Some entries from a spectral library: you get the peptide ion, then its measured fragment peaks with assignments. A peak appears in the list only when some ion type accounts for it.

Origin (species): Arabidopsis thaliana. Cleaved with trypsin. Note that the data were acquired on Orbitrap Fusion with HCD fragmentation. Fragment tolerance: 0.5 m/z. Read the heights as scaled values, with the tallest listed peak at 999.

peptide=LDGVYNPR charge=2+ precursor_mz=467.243
(201.05,379) <a2> / (229.06,381) <b2> / (255.10,236) <y2-NH3> / (272.14,263) <y2> / (286.08,209) <b3> / (357.20,71) <a4> / (369.12,95) <y3-NH3> / (385.28,50) <b4> / (386.24,129) <y3> / (387.18,47) <y3 M+1> /
(549.27,747) <y4> / (550.35,250) <y4 M+1> / (648.29,79) <y5> / (688.23,117) <y6-NH3> / (705.35,999) <y6> / (759.38,58) <b7> / (802.40,74) <y7-H2O> / (803.35,86) <y7-NH3> / (820.41,778) <y7> / (821.46,454) <y7 M+1>
Chance of being right: 0.99

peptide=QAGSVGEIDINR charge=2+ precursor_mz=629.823
(272.09,50) <y2-NH3> / (289.06,56) <y2> / (326.20,64) <b4-H2O> / (327.21,131) <b4-NH3> / (344.14,44) <b4> / (380.21,160) <y6^2+> / (385.17,50) <y3-NH3> / (402.35,139) <y3> / (403.30,44) <y3 M+1> / (425.33,45) <b5-H2O> /
(483.25,98) <b6-NH3> / (517.17,171) <y4> / (612.34,85) <y5-H2O or b7-NH3> / (620.80,676) <p-H2O^2+> / (759.39,122) <y6> / (760.40,77) <y6 M+1> / (798.40,48) <y7-H2O> / (799.30,78) <y7-NH3> / (816.41,999) <y7> / (817.43,321) <y7 M+1> /
(839.42,53) <b9-H2O> / (915.51,226) <y8> / (916.63,109) <y8 M+1> / (1002.47,72) <y9> / (1059.52,364) <y10> / (1060.63,259) <y10 M+1> / (1130.53,84) <y11> / (1131.58,57) <y11 M+1>
Chance of being right: 0.99

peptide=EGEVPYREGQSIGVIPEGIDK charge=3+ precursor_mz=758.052
(262.12,89) <y2> / (298.15,136) <b3-H2O> / (316.11,294) <b3> / (387.25,62) <a4> / (397.17,85) <b4-H2O> / (432.30,63) <y4> / (512.29,65) <b5> / (640.35,55) <y6-H2O> / (658.40,647) <y6> / (659.42,321) <y6 M+1> /
(701.83,42) <b13^2+> / (771.40,149) <y7> / (772.40,83) <y7 M+1> / (870.55,62) <y8> / (881.09,30) <y16^2+> / (927.53,330) <y9> / (928.50,187) <y9 M+1> / (929.76,999) <y17^2+> / (979.11,56) <y18^2+>
Chance of being right: 0.99

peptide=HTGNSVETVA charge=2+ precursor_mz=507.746
(239.10,100) <b2> / (298.81,179) <b6^2+> / (363.24,81) <b7^2+> / (410.25,59) <b4> / (413.92,172) <b8^2+> / (419.22,42) <y4> / (479.18,141) <b5-H2O> / (497.19,425) <b5> / (498.33,181) <b5 M+1> / (568.28,169) <a6> /
(578.25,352) <b6-H2O> / (596.31,423) <b6> / (597.33,162) <b6 M+1> / (707.31,108) <b7-H2O> / (725.33,613) <b7> / (726.33,202) <b7 M+1> / (798.37,60) <a8> / (808.38,999) <b8-H2O> / (809.52,530) <b8-H2O M+1> / (826.37,499) <b8> /
(827.41,215) <b8 M+1>
Chance of being right: 0.99